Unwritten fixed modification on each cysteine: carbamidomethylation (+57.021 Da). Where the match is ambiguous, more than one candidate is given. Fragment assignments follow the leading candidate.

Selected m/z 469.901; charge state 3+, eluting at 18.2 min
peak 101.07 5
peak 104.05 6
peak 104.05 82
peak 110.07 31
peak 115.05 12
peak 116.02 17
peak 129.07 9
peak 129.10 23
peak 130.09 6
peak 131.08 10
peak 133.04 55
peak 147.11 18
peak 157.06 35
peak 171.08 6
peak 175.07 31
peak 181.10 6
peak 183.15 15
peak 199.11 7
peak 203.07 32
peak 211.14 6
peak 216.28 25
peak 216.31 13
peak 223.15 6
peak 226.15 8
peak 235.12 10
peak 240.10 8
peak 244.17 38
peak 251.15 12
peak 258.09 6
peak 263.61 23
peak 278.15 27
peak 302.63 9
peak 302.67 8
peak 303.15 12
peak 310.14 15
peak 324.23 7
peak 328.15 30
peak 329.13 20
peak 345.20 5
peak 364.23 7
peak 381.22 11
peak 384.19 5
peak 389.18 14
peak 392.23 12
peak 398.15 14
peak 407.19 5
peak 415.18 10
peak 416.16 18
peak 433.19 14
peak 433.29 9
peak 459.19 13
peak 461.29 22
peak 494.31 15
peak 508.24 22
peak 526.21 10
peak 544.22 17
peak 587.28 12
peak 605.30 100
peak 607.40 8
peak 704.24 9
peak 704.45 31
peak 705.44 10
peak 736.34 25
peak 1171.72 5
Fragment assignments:
  147.11 y_1 +K
  244.17 y_2 +P
  381.22 y_3 +H
  494.31 y_4 +I
  607.40 y_5 +I
  704.45 y_6 +P
  258.09 b_2 +CP
  329.13 b_3 +A
  416.16 b_4 +S
  544.22 b_5 +Q
  704.24 b_6 +C
  129.10 y_1-H2O
  130.09 y_1-NH3
  226.15 y_2-H2O
  398.15 b_4-H2O
  526.21 b_5-H2O
  133.04 a_1
  324.23 internal PII
  364.23 internal IIH
  384.19 internal PASQ
  461.29 internal PIIH
  101.07 imm(Q)
  110.07 imm(H)
Potential peptides: {"CPASQCPIIHPK": 0.99}
Modifications: only the fixed ones
Calculated mass: 1406.6799 Da
Backbone bonds with an ion: 10 of 11
Precursor neutral mass: 1406.681 Da
Specificity: one end was not made by the enzyme
Order not fixed by the main ion series: C1-P2

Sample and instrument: Taxon: Echinococcus multilocularis. The protease here was trypsin. Fragmentation | HCD.